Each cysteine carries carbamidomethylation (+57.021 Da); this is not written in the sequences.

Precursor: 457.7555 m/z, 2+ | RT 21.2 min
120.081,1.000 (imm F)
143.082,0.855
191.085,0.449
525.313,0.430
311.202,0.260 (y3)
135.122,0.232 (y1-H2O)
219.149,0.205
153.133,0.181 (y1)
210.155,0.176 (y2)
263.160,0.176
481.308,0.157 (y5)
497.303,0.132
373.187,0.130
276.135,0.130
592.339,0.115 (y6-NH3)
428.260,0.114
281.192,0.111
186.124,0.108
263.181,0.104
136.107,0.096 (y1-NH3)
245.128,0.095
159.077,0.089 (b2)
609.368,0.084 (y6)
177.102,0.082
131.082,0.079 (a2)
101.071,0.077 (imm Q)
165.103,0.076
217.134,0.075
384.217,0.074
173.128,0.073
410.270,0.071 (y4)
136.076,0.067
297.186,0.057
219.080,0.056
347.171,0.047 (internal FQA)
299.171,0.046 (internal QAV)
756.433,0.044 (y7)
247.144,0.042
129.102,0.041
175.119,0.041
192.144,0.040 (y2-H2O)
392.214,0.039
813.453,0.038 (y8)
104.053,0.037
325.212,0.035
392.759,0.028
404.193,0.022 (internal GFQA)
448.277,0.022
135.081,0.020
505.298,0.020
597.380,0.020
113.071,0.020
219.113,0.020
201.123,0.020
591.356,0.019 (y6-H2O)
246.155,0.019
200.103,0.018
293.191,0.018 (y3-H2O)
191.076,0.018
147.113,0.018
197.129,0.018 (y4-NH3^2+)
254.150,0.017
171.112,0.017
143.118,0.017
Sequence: TGFQAVTGK(+6.02), probability 99%
Modified residues: a heavy SILAC label on K9 | Chemical formula: C34[13C]6H65N11O13 | Theoretical neutral mass: 913.4965 Da | Precursor error: -0.0 ppm | Explained intensity: 41% | Protein: Eukaryotic translation initiation factor 2 subunit 2 (Eif2s2, Q99L45) | Position in protein: 314-322 | Organism: Mus musculus | Precursor neutral mass: 913.496 Da | Residues whose order the peaks leave open: none

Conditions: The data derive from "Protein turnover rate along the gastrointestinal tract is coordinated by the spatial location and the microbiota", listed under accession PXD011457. The sample was prepared from Mus musculus. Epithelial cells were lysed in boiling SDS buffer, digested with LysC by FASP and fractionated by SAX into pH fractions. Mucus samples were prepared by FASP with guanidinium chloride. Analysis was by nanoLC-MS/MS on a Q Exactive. Conditions of this sample: treatment: germ-free. Tandem mass spectra were obtained by HCD.